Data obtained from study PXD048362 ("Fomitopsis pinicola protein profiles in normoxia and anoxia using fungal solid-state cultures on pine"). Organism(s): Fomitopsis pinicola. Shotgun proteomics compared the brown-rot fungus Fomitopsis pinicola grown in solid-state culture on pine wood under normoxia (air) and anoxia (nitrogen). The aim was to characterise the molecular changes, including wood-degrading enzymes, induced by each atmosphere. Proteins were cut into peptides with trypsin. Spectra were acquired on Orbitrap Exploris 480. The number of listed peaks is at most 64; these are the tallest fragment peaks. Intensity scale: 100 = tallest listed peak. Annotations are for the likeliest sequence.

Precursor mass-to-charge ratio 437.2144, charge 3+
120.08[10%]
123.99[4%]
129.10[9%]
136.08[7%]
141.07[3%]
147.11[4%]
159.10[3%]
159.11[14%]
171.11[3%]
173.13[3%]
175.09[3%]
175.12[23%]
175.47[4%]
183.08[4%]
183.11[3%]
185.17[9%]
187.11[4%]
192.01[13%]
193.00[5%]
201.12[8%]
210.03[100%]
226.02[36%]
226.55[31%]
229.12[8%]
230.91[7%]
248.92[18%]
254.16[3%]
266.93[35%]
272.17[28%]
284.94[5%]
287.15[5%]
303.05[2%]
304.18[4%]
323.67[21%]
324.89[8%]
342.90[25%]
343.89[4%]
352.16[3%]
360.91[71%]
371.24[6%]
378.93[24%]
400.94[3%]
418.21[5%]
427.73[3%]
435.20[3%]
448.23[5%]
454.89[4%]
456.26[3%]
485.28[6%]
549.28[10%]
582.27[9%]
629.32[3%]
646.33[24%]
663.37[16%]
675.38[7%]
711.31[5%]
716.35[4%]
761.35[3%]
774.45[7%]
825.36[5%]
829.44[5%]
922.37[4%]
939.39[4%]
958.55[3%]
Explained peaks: 175.12 y1; 272.17 y2; 371.24 y3; 485.28 y4; 304.18 b2; 582.27 b4; 711.31 b5; 825.36 b6; 939.39 b7; 254.16 y2-H2O; 287.15 b2-NH3; 922.37 b7-NH3; 120.08 Imm-F; 136.08 Imm-Y
Peptide call: FRYDENNVPR
Confidence in the match: 0.99
PTMs: none
Monoisotopic mass: 1308.6211 Da
Precursor neutral mass: 1308.621 Da